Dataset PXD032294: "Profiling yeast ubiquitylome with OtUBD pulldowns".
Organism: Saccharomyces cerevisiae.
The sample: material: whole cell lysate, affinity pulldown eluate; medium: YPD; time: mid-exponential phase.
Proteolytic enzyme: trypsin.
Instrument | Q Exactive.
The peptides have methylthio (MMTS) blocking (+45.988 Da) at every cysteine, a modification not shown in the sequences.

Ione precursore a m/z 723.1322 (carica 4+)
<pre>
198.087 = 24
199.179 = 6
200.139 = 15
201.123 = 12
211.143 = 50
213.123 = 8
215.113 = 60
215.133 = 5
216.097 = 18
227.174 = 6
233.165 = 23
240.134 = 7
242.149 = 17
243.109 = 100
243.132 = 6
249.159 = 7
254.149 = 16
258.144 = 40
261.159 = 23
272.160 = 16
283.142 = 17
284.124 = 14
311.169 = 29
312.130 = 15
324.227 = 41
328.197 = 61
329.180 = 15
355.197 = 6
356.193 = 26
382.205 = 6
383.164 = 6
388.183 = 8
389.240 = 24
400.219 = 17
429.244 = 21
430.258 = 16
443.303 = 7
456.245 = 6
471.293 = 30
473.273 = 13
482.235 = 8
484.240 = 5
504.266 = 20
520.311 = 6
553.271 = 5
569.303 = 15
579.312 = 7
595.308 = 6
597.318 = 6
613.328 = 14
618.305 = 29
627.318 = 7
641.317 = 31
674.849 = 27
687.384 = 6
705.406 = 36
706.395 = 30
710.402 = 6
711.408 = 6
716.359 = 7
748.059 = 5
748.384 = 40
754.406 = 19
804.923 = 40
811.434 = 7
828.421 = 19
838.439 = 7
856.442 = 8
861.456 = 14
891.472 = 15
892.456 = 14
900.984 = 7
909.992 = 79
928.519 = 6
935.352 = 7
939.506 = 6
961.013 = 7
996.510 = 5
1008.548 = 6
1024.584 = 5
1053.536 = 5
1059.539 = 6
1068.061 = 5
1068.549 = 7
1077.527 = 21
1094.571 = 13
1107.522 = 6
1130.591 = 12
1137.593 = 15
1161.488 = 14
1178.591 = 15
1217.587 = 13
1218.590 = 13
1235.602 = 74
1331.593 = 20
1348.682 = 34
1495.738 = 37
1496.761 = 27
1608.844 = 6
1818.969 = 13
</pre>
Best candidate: GGGAISAVAATNTPIIFIGTGEHIHDLEK, probability 0.99
Modified residues: none; Cleavages seen: 18 of 28; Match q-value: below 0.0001; Species: Saccharomyces cerevisiae; Precursor neutral mass: 2888.500 Da
What each peak is:
389.240: y3
504.266: y4
641.317: y5
754.406: y6
891.472: y7
1077.527: y9
1178.591: y10
1235.602: y11
618.305: y11 2+
1348.682: y12
674.849: y12 2+
1495.738: y13
748.384: y13 2+
1608.844: y14
804.923: y14 2+
861.456: y15 2+
1818.969: y16
909.992: y16 2+
1068.061: y19 2+
243.109: b4
356.193: b5
613.328: b8
856.442: b11
1068.549: b23 2+
258.144: y2-H2O
1059.539: y9-H2O
1217.587: y11-H2O
1218.590: y11-NH3
900.984: y16-H2O 2+
1008.548: y18-H2O 2+
1094.571: y20-H2O 2+
1130.591: y21-NH3 2+
838.439: b11-H2O
1053.536: b13-H2O
215.113: a4
328.197: a5
198.087: int TN-H2O
199.179: int II-CO
201.123: int IS
211.143: int PI
216.097: int TN
227.174: int II
233.165: int IF-CO
242.149: int GAI
243.132: int LE
254.149: int AIS-H2O
261.159: int IF
272.160: int AIS
324.227: int PII
329.180: int GAIS
388.183: int ATNT
471.293: int PIIF